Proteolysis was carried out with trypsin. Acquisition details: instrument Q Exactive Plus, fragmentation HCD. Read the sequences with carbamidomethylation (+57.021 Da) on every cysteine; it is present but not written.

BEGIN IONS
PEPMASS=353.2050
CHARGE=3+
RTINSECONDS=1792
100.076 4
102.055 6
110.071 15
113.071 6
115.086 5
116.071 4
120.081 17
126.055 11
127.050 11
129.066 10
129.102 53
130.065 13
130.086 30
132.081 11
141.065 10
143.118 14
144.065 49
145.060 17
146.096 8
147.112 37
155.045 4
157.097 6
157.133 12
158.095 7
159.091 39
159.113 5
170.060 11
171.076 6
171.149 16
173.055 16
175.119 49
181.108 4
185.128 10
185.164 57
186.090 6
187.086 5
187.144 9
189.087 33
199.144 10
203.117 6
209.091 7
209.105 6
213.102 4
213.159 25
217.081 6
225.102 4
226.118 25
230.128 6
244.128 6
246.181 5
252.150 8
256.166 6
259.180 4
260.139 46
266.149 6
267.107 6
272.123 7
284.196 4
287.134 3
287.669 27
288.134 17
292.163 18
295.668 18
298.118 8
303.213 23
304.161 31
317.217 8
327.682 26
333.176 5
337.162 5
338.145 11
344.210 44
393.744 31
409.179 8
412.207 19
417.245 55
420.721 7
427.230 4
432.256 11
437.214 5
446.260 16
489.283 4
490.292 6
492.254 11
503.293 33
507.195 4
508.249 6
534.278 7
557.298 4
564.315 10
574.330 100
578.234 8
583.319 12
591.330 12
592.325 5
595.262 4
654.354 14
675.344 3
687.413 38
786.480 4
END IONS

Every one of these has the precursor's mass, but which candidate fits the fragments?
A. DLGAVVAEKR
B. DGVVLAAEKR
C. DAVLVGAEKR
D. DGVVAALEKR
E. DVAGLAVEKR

B
Compare the matched b and y ions: 5 for A, 13 for B, 5 for C, 9 for D and 3 for E.

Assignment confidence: confident
Peak labels: 102.055 [immonium E]; 145.060 [a2]; 155.045 [b2-H2O]; 173.055 [b2]; 175.119 [y1]; 244.128 [a3]; 252.150 [y4 2+]; 256.166 [int(GVV)]; 272.123 [b3]; 284.196 [int(VLA)]; 287.669 [y5 2+]; 303.213 [y2]; 344.210 [y6 2+]; 393.744 [y7 2+]; 432.256 [y3]; 503.293 [y4]; 557.298 [y5-NH3]; 574.330 [y5]; 687.413 [y6]; 786.480 [y7]